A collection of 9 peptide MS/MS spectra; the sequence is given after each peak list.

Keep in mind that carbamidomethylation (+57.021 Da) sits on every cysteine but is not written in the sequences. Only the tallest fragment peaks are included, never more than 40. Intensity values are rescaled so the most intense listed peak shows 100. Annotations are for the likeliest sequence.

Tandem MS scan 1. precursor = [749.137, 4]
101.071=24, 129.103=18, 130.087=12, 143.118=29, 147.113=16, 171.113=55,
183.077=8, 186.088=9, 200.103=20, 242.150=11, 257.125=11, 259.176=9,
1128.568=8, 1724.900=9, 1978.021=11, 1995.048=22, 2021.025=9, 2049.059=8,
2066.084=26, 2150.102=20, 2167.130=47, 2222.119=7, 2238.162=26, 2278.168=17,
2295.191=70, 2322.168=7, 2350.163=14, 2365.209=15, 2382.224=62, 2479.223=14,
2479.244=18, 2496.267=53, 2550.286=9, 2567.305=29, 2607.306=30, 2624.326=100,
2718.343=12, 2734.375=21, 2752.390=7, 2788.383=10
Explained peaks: {"101.071": "Q immonium", "129.103": "y1-H2O", "130.087": "y1-NH3", "143.118": "a2", "147.113": "y1", "171.113": "b2", "186.088": "QG internal", "200.103": "AQ internal", "242.150": "b3", "257.125": "AQG internal", "1724.900": "y17", "1978.021": "y20-NH3", "1995.048": "y20", "2049.059": "y21-NH3", "2066.084": "y21", "2150.102": "y22-NH3", "2167.130": "y22", "2238.162": "y23", "2278.168": "y24-NH3", "2295.191": "y24", "2365.209": "y25-NH3", "2382.224": "y25", "2479.244": "y26-NH3", "2496.267": "y26", "2550.286": "y27-NH3", "2567.305": "y27", "2607.306": "y28-NH3", "2624.326": "y28", "2734.375": "y29-H2O", "2752.390": "y29"}
Peptide call: VAAQGANSGATAGGRPLLTGNNRPATNSGGQK
Posterior probability: 90%
PTMs: none | Theoretical neutral mass: 2992.5187 Da | Observed mass: 2992.519 Da

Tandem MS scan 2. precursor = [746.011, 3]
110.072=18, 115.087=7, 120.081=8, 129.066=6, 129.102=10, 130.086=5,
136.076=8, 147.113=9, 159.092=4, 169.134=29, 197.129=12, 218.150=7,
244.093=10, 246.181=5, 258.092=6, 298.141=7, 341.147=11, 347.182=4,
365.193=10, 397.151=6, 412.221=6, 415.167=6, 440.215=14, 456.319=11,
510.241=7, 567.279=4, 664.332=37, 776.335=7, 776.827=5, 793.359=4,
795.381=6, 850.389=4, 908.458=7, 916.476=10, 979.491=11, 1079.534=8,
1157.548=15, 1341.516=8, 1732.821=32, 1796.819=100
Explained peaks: {"110.072": "H immonium", "129.066": "b2", "129.102": "y1-H2O", "130.086": "y1-NH3", "136.076": "Y immonium", "147.113": "y1", "169.134": "PV-CO internal", "197.129": "PV internal", "244.093": "b3", "246.181": "y2", "258.092": "PC internal", "341.147": "b4", "412.221": "a5", "440.215": "b5", "456.319": "y4", "850.389": "y13++", "916.476": "y7", "1079.534": "y8", "1732.821": "y14-CH4SO", "1796.819": "y14"}
Peptide call: AGDPVPCEM[Oxidation]ALYHCYPIVK
Posterior probability: 99%
PTMs: oxidation on M9 | Theoretical neutral mass: 2235.0163 Da | Observed mass: 2235.011 Da

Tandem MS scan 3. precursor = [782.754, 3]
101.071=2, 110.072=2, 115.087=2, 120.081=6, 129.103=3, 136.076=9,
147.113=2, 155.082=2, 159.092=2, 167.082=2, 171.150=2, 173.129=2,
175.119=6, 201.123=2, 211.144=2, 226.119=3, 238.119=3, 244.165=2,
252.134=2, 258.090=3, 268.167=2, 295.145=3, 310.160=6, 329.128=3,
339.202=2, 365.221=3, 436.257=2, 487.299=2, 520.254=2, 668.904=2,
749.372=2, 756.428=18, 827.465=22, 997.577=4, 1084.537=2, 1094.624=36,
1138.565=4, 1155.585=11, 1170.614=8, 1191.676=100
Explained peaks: {"155.082": "PG internal", "175.119": "y1", "226.119": "b2-H2O", "252.134": "PPG internal", "258.090": "PC internal", "268.167": "VAP internal", "329.128": "APC internal", "339.202": "PGIA internal", "365.221": "PPGI internal", "436.257": "PPGIA internal", "756.428": "b7", "827.465": "b8", "997.577": "y9", "1094.624": "y10", "1138.565": "b11-NH3", "1155.585": "b11", "1191.676": "y11"}
Peptide call: DKVLNSVAPCAPPGIAPELLER
Posterior probability: 90%
PTMs: only the fixed ones | Theoretical neutral mass: 2345.2413 Da | Observed mass: 2345.240 Da

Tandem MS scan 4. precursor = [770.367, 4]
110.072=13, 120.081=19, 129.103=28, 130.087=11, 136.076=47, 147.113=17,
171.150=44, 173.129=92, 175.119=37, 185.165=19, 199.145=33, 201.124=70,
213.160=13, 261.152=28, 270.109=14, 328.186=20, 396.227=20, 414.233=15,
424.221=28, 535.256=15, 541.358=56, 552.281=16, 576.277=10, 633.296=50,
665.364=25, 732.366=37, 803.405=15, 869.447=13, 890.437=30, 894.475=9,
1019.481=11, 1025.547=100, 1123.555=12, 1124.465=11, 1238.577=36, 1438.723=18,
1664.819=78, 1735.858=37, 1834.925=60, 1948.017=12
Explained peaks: {"110.072": "H immonium", "171.150": "a2", "175.119": "y1", "199.145": "b2", "270.109": "DPG internal", "328.186": "b3", "541.358": "y4", "1438.723": "y12", "1664.819": "y14", "1735.858": "y15", "1834.925": "y16", "1948.017": "y17"}
Peptide call: VVEVDPGDCCIVAPETVVHCEGDPIRR
Posterior probability: 90%
PTMs: only the fixed ones | Theoretical neutral mass: 3077.4369 Da | Observed mass: 3077.439 Da

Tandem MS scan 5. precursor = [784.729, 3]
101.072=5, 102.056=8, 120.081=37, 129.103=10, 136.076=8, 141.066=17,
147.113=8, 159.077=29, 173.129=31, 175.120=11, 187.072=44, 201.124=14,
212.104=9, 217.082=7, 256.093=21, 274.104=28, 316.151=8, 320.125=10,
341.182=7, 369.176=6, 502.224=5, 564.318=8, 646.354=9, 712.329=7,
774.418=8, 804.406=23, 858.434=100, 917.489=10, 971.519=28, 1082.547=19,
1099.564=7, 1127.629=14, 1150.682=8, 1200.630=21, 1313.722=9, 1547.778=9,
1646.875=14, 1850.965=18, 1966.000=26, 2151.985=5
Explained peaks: {"101.072": "Q immonium", "102.056": "E immonium", "120.081": "F immonium", "129.103": "y1-H2O", "147.113": "y1", "159.077": "a2", "173.129": "SL-CO internal", "187.072": "b2", "201.124": "SL internal", "217.082": "ES internal", "256.093": "b3-H2O", "274.104": "b3", "316.151": "SLD internal", "320.125": "DGF internal", "369.176": "b4-H2O", "502.224": "b5", "646.354": "y5", "712.329": "PDNEQK internal", "774.418": "y13++", "858.434": "y7", "917.489": "y16-NH3++", "971.519": "y8", "1082.547": "y9-NH3", "1099.564": "y9", "1200.630": "y10", "1313.722": "y11", "1646.875": "y14", "1850.965": "y16", "1966.000": "y17"}
Peptide call: GESLDGFVSFITQLPDNEQKK
Posterior probability: 99%
PTMs: none | Theoretical neutral mass: 2351.1645 Da | Observed mass: 2351.165 Da

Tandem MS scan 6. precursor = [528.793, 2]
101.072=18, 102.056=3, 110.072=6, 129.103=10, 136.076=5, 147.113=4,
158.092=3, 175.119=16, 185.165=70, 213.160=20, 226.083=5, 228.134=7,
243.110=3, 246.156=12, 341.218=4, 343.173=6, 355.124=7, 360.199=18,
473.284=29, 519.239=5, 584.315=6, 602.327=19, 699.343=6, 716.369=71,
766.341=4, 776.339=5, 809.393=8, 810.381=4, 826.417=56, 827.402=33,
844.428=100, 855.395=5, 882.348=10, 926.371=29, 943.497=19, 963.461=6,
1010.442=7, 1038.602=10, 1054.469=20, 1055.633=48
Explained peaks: {"101.072": "Q immonium", "102.056": "E immonium", "158.092": "y1-NH3", "175.119": "y1", "185.165": "a2", "213.160": "b2", "228.134": "VQ internal", "243.110": "QN internal", "246.156": "y2", "341.218": "b3", "343.173": "y3-NH3", "360.199": "y3", "473.284": "y4", "602.327": "y5", "699.343": "y6-NH3", "716.369": "y6", "826.417": "y7-H2O", "827.402": "y7-NH3", "844.428": "y7", "943.497": "y8"}
Peptide call: IVQNELNAR
Posterior probability: 99%
PTMs: none | Theoretical neutral mass: 1055.5724 Da | Observed mass: 1055.571 Da

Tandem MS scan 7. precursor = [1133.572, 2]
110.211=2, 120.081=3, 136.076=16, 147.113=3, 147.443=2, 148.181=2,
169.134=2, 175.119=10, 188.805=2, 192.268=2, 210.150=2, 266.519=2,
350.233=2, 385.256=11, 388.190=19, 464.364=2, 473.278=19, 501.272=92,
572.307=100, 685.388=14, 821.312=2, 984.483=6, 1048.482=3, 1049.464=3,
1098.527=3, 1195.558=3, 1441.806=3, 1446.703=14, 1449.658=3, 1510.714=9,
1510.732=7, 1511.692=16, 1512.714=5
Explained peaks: {"120.081": "F immonium", "136.076": "Y immonium", "147.113": "y1", "388.190": "b3", "473.278": "a4", "501.272": "b4", "572.307": "b5", "685.388": "b6", "984.483": "y9-CH4SO", "1048.482": "y9", "1195.558": "y10", "1510.714": "y13"}
Peptide call: [Gln->pyro-Glu]-QLYLALAPAFFGGFNM[Oxidation]HELK
Posterior probability: 90%
PTMs: cyclisation to pyroglutamate on the N-terminus and oxidation on M16 | Theoretical neutral mass: 2265.1292 Da | Observed mass: 2265.129 Da

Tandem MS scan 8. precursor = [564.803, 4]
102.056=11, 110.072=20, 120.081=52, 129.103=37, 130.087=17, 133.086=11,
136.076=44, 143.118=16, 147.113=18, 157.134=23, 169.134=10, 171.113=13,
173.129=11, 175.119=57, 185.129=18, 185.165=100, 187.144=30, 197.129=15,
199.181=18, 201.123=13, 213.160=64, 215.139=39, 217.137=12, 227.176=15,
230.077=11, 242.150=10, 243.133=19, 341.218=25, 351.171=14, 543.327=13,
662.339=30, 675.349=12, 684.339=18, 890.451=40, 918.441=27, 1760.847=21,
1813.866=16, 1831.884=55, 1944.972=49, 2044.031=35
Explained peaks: {"102.056": "E immonium", "157.134": "LA-CO internal", "175.119": "y1", "185.129": "LA internal", "185.165": "a2", "213.160": "b2", "662.339": "y5", "890.451": "y7", "1760.847": "y14", "1813.866": "y15-H2O", "1831.884": "y15", "1944.972": "y16", "2044.031": "y17"}
Peptide call: VLVLATTNRPWDLDEAMRR
Posterior probability: 90%
PTMs: none | Theoretical neutral mass: 2255.1845 Da | Observed mass: 2255.183 Da

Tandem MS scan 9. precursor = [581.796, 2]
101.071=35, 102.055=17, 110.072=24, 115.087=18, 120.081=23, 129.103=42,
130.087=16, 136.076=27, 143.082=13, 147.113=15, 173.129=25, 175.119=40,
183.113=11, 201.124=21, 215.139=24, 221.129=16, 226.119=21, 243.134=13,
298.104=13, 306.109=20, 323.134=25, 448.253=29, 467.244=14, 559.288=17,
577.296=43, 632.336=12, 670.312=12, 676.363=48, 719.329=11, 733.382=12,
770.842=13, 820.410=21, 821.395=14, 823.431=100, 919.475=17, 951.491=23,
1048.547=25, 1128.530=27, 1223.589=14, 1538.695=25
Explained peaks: {"101.071": "Q immonium", "102.055": "E immonium", "120.081": "F immonium", "175.119": "y1", "226.119": "PQ internal", "323.134": "b3-NH3", "448.253": "y4", "467.244": "y8-H2O++", "559.288": "y5-H2O", "577.296": "y5", "676.363": "y6", "823.431": "y7", "951.491": "y8", "1048.547": "y9"}
Peptide call: NPQFVETATR
Posterior probability: 99%
PTMs: none | Theoretical neutral mass: 1161.5778 Da | Observed mass: 1161.577 Da

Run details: The biological source of the sample is Trypanosoma brucei. BioID streptavidin enrichment; short SDS-PAGE single band, reduction, alkylation, in-gel trypsin digest; nanoLC C18 108 min gradient on Q Exactive, positive mode, top-12 data-dependent HCD. Enzymatic digestion was performed using trypsin. The instrument was Q Exactive. The software merged each recognised isotope cluster into one peak at charge 1.